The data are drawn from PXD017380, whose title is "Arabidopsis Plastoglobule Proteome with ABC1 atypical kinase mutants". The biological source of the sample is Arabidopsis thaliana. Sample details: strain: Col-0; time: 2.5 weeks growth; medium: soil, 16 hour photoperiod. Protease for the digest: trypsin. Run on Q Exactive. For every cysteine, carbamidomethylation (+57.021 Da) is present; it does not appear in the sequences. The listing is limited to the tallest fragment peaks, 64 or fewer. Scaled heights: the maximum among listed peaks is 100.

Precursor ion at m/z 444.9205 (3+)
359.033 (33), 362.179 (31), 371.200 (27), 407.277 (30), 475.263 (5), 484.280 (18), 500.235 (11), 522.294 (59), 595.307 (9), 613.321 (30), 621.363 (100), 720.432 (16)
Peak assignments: 484.280 = b4+; 500.235 = int(ELQE); 522.294 = y4+; 595.307 = b5-H2O+; 613.321 = b5+; 621.363 = y5+; 720.432 = y6+
Best hit: LELQEVVDFLK
Estimated probability: 90%
Close rivals: none found
Modified residues: none | Error: +4.5 ppm | Share of listed intensity explained: 66% | Bonds covered: 4 of 10